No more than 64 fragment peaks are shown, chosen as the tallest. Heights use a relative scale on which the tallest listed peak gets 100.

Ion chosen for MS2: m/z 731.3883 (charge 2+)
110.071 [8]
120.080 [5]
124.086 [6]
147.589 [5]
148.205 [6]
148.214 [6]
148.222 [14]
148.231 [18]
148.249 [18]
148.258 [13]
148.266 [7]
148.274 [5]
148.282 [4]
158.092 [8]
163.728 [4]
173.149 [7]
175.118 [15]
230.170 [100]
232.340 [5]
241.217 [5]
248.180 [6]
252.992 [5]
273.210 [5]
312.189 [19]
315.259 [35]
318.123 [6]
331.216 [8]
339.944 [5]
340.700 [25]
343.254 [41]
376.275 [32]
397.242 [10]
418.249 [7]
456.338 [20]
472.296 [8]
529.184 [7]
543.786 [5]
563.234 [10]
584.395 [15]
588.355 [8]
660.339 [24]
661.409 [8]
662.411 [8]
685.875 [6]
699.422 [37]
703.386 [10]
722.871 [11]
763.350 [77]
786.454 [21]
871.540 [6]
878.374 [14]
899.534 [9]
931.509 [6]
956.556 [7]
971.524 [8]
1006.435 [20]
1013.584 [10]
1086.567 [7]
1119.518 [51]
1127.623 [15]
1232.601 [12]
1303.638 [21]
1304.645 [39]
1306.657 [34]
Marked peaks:
  158.092 y1-NH3
  175.118 y1
  230.170 tag ion
  315.259 a1
  318.123 y2-NH3
  343.254 b1
  456.338 b2
  563.234 y5
  584.395 b3
  699.422 b4
  722.871 precursor-NH3++
  763.350 y7
  786.454 b5
  871.540 a6
  878.374 y8
  899.534 b6
  956.556 b7
  1006.435 y9
  1013.584 b8
  1119.518 y10
  1127.623 b9
Top hit: [TMT6plex]-ILQDSLGGNC[Carbamidomethyl]R [confident]
Modifications: a TMT 6/10/11-plex tag on the N-terminus and carbamidomethylation on C10 | Elemental formula: C57[13C]4H105N18[15N]O20S | Calculated mass: 1460.7609 Da | Intensity explained: 53% | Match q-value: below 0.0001 | Observed mass: 1460.762 Da | Order taken from the database: none

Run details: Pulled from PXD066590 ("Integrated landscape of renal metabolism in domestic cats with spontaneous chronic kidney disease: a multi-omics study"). Derived from Felis catus. Recorded for this sample: material: kidney cortex. The digest was prepared with trypsin. Measured on Orbitrap Fusion Lumos.